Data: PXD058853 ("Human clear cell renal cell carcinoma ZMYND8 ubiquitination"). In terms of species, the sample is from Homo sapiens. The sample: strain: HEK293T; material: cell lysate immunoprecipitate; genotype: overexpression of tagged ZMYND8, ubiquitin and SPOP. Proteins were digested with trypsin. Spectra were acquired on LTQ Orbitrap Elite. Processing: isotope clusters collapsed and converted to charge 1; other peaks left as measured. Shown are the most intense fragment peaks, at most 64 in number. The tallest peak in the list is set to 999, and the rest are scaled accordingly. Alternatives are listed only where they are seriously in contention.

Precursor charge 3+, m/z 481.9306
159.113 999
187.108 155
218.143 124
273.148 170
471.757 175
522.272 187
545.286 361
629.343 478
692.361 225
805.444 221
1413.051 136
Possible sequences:
- SVTLTHLFPLC(cam)R [0.99]
Molecular formula: C65H106N18O17S
Calculated monoisotopic mass: 1442.7704 Da
Protein: Helicase MOV-10 (MOV10, Q9HCE1)
Protein positions: 162-173
Cleavage: one end was not made by the enzyme
Stretches of unproven order: S1-V2, T3-L4, P9-R12
Matched peaks:
| m/z | ion |
|---|---|
| 159.113 | a2 |
| 187.108 | b2 |
| 273.148 | y4 2+ |
| 471.757 | y7 2+ |
| 522.272 | y8 2+ |
| 545.286 | y4 |
| 629.343 | y10 2+ |
| 692.361 | y5 |
| 805.444 | y6 |